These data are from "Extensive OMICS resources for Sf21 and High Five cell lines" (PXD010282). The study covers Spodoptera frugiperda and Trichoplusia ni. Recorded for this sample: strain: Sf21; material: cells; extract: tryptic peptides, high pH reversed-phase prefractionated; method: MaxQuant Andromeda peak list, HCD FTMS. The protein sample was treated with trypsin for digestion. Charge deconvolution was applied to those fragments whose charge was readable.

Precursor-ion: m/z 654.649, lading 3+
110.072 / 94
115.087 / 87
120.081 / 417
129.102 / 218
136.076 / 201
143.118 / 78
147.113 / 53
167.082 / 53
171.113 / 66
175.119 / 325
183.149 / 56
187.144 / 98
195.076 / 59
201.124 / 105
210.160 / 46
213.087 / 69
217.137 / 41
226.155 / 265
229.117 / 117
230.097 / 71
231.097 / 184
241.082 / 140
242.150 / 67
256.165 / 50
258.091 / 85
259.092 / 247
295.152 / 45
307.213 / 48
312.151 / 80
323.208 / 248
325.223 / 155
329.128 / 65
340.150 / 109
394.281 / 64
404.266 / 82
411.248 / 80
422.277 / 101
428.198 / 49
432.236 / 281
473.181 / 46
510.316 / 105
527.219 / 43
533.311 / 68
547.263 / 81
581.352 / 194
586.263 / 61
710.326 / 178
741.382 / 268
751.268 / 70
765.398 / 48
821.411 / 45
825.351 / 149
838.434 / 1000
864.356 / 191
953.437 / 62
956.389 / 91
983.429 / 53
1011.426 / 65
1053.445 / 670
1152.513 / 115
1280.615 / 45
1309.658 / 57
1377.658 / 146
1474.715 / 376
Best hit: IPNNM(+15.99)YDFLPC(+57.02)AVVHR
Conf.: 99%
PTMs: oxidation on M5 and carbamidomethylation on C11
Marked peaks: y1 at 175.119; y3 at 411.248; y4 at 510.316; y5 at 581.352; y6 at 741.382; y7 at 838.434; b5 at 586.263; b7 at 864.356; b8 at 1011.426; y2-NH3 at 295.152; y7-NH3 at 821.411; a2 at 183.149; a8 at 983.429; int. PC(+57.02)A at 329.128; int. PC(+57.02)AV at 428.198; int. PNNM(+15.99) at 473.181; int. PNNM(+15.99)YD at 751.268; imm. H at 110.072; imm. F at 120.081; imm. Y at 136.076
Likely interfering peptide: EEVEPPKVPMDYDWAR, charge 3, m/z 654.31; its peaks: b2 at 259.092; y3 at 432.236; y4 at 547.263; y5 at 710.326; y6 at 825.351; y7 at 956.389; y8 at 1053.445; y9 at 1152.513; y10 at 1280.615; y11 at 1377.658; y12 at 1474.715